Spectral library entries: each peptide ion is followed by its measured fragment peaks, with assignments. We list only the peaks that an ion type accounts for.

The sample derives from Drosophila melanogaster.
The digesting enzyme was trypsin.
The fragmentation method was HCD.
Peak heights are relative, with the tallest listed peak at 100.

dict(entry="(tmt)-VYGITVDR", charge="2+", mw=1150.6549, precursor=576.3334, mz=np.array([112.087, 136.076, 157.108, 158.093, 175.119, 230.170, 254.150, 272.160, 273.119, 301.244, 329.238, 492.302, 549.323, 634.413, 662.408, 823.431]), i=np.array([15, 9, 6, 32, 100, 77, 14, 7, 11, 20, 16, 6, 27, 7, 9, 6]), label=["R-NH3 immonium", "Y immonium", "y1-H2O", "y1-NH3", "y1", "intact tag", "internal GIT-H2O", "internal GIT", "y2-NH3", "a1", "b1", "b2", "b3", "a4", "b4", "y7"])
Match confidence: firm

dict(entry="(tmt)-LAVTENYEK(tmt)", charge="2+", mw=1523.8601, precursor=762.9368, mz=np.array([136.076, 230.170, 315.260, 343.255, 376.276, 386.297, 414.292, 485.366, 505.320, 513.361, 614.409, 668.383, 743.452, 782.427, 857.496, 911.470, 992.564, 1012.516, 1020.560, 1111.585, 1149.602, 1182.623]), i=np.array([6, 100, 25, 35, 35, 8, 48, 8, 19, 26, 12, 12, 16, 18, 16, 11, 5, 21, 7, 13, 8, 18]), label=["Y immonium", "intact tag", "a1", "b1", "y1", "a2", "b2", "a3", "y2", "b3", "b4", "y3", "b5", "y4", "b6", "y5", "a7", "y6", "b7", "y7", "b8", "y8"])
Match confidence: firm

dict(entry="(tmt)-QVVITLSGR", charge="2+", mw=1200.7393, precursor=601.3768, mz=np.array([112.087, 158.093, 175.119, 187.144, 197.129, 199.144, 215.139, 230.170, 232.141, 302.146, 319.173, 330.234, 358.229, 429.303, 457.297, 533.304, 556.366, 669.451, 745.457, 770.498, 844.526]), i=np.array([14, 36, 55, 18, 9, 12, 11, 100, 8, 16, 8, 29, 52, 8, 46, 10, 53, 22, 12, 10, 10]), label=["R-NH3 immonium", "y1-NH3", "y1", "internal IT-CO", "internal IT-H2O", "internal VV", "internal IT", "intact tag", "y2", "y3-NH3", "y3", "a1", "b1", "a2", "b2", "y5", "b3", "b4", "y7", "b5", "y8"])
Match confidence: firm

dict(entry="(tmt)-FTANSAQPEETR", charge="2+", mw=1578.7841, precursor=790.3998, mz=np.array([120.081, 158.093, 175.119, 230.170, 276.167, 349.245, 377.239, 478.288, 614.280, 631.306, 663.370, 750.402, 821.439, 932.470, 949.495]), i=np.array([23, 15, 39, 100, 38, 13, 19, 17, 11, 17, 14, 11, 12, 14, 21]), label=["F immonium", "y1-NH3", "y1", "intact tag", "y2", "a1", "b1", "b2", "y5-NH3", "y5", "b4", "b5", "b6", "b7-NH3", "b7"])
Match confidence: firm